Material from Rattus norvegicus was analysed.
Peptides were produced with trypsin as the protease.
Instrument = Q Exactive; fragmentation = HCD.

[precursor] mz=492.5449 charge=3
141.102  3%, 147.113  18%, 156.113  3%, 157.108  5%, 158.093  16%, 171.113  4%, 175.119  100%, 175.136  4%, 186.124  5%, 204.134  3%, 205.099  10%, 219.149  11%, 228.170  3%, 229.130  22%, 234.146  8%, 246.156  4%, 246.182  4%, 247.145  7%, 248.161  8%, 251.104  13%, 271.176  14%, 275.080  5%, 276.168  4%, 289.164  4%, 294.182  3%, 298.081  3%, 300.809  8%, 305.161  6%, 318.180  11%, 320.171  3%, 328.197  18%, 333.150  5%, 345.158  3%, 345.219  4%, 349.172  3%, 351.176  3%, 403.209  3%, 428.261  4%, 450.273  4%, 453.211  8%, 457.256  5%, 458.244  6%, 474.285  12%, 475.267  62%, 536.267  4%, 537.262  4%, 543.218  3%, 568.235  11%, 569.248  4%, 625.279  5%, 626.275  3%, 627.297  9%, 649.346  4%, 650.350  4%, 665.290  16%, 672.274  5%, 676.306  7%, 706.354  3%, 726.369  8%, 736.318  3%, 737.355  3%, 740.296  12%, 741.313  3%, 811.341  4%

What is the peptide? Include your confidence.
  RYTM(ox)GDAPDYDR (near certain)

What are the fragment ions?
175.119 → y1
453.211 → y3
568.235 → y4
665.290 → y5
333.150 → y5 2+
736.318 → y6
320.171 → b2
625.279 → b5
740.296 → b6
811.341 → b7
157.108 → y1-H2O
158.093 → y1-NH3
403.209 → b3-H2O
676.306 → b6-CH4SO
Apparently also in the isolation window: HNVQGIVVSNHGGR/3 at m/z 491.93, with y3 289.164, b3 351.176, y6 627.297, b6 649.346, y7 726.369